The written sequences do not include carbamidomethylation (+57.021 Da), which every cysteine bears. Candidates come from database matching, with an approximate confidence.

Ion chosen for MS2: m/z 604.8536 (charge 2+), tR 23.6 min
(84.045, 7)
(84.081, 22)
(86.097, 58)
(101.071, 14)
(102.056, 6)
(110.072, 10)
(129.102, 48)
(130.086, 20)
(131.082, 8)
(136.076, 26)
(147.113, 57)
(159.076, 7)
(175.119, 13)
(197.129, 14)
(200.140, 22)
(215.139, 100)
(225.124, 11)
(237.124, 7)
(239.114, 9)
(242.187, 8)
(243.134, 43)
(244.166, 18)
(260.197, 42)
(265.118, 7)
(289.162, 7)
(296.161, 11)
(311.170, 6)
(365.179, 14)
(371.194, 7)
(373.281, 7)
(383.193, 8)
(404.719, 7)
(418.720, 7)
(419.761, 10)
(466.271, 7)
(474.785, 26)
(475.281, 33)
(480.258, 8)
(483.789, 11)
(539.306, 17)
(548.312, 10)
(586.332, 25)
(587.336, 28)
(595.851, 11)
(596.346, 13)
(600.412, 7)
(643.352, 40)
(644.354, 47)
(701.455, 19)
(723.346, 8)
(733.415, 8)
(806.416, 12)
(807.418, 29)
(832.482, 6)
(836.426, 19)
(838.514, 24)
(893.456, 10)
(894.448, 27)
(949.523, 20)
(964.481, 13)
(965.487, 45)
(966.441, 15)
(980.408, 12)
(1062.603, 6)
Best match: LEQHTNLLLK - 99%
Elemental formula: C54H93N15O16; Error: +0.1 ppm; Matched intensity: 57%; Bond coverage: 9 of 9; Taxon: Psylliodes chrysocephalus
Assigned peaks: 84.045 -> Imm-E-H2O; 84.081 -> Imm-K-NH3; 86.097 -> Imm-L/I; 101.071 -> Imm-Q; 102.056 -> Imm-E; 110.072 -> Imm-H; 129.102 -> y1-H2O; 130.086 -> y1-NH3; 147.113 -> y1; 215.139 -> a2; 225.124 -> b2-H2O; 239.114 -> HT internal; 242.187 -> y2-H2O; 243.134 -> b2; 260.197 -> y2; 371.194 -> b3; 373.281 -> y3; 418.720 -> b7^2; 419.761 -> y7^2; 474.785 -> y8-H2O^2; 475.281 -> y8-NH3^2; 483.789 -> y8^2; 539.306 -> y9-H2O^2; 548.312 -> y9^2; 595.851 -> precursor-H2O^2; 596.346 -> precursor-NH3^2; 600.412 -> y5; 701.455 -> y6; 723.346 -> b6; 836.426 -> b7; 838.514 -> y7; 1062.603 -> b9

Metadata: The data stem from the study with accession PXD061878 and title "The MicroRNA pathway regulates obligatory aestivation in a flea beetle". Origin (species): Psylliodes chrysocephalus. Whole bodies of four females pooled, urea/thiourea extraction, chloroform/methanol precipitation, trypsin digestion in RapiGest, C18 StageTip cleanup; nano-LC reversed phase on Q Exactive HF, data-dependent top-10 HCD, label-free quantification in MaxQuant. Conditions of this sample: material: whole body, adult females (pool of 4). The digesting enzyme was trypsin. Spectra were acquired by HCD fragmentation.